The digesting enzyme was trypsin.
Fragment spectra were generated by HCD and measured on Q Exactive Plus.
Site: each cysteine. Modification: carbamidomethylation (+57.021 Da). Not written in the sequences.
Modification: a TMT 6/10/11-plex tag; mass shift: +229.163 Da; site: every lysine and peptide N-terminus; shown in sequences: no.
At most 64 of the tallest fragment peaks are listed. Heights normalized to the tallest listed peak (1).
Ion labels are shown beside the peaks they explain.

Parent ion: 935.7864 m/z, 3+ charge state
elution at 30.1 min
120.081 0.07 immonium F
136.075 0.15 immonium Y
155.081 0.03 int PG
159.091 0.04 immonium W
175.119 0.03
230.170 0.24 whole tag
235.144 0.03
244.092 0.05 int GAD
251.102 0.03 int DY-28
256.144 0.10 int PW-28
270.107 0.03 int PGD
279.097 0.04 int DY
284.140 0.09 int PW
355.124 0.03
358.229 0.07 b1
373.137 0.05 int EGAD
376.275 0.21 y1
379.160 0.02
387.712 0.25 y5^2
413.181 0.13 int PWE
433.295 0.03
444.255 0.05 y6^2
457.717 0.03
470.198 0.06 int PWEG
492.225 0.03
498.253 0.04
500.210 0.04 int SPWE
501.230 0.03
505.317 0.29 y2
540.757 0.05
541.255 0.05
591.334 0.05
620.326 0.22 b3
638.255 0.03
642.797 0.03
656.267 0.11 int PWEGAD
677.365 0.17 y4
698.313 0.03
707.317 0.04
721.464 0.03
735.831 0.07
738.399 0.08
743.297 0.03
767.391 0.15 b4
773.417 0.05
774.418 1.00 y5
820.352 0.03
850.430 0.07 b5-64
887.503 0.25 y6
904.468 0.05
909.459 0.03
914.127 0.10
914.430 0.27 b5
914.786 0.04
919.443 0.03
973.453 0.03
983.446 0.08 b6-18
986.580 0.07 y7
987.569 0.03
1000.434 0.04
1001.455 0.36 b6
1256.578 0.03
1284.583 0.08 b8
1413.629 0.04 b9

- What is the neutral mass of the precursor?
  2804.337 Da, calculated as (m/z − 1.00728) × 3.

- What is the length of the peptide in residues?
  20 residues long.

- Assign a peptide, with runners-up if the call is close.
  QFDFM(ox)SPWEGADYVLPGDEK 0.99